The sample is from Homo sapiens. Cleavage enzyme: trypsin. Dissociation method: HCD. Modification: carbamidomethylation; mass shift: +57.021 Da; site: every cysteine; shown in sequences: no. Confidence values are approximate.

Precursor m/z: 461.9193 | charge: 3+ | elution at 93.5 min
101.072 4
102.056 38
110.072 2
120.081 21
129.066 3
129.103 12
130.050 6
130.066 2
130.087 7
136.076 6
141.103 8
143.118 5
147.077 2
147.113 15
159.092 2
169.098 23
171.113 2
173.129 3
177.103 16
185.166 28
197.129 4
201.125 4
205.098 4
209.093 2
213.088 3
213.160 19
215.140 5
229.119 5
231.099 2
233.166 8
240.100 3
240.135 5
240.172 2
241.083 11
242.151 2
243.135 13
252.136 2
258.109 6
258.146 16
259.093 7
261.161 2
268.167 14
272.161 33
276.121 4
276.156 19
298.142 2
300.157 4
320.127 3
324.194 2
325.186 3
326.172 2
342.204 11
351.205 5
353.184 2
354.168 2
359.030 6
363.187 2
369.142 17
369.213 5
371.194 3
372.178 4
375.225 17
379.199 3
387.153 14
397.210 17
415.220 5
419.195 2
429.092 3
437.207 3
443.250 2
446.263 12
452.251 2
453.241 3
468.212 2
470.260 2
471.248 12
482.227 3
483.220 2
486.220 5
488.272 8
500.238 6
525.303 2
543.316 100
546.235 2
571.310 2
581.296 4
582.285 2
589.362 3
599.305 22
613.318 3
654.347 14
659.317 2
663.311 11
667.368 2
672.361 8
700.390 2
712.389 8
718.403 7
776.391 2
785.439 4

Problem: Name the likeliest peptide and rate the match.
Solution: VIEEQLEPAVEK
Probability correct: 0.99

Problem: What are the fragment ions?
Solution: 101.072 Q immonium | 102.056 E immonium | 129.103 y_1-18 | 130.087 y_1-17 | 141.103 internal PA-28 | 143.118 internal AV-28 | 147.113 y_1 | 169.098 internal PA | 171.113 internal AV | 185.166 a_2 | 201.125 internal VE-28 | 213.160 b_2 | 215.140 internal IE-28 | 229.119 internal VE | 231.099 internal EE-28 | 240.100 internal EQ-18 | 241.083 internal EE-18 | 242.151 internal QL | 243.135 internal IE | 258.109 internal EQ | 258.146 y_2-18 | 259.093 internal EE | 268.167 internal PAV | 272.161 y_5^2+ | 276.156 y_2 | 298.142 internal EPA | 300.157 internal AVE | 324.194 b_3-18 | 342.204 b_3 | 353.184 internal EQL-18 | 354.168 internal IEE-18 | 369.142 internal EEQ-18 | 371.194 internal EQL | 372.178 internal IEE | 375.225 y_3 | 387.153 internal EEQ | 397.210 internal EPAV | 443.250 a_4 | 446.263 y_4 | 453.241 b_4-18 | 471.248 b_4 | 500.238 internal IEEQ | 525.303 y_5-18 | 543.316 y_5 | 571.310 a_5 | 581.296 b_5-18 | 582.285 b_5-17 | 599.305 b_5 | 654.347 y_6-18 | 672.361 y_6 | 712.389 b_6 | 785.439 y_7

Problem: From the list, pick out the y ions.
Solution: y1, y2, y3, y4, y5, y6 and y7.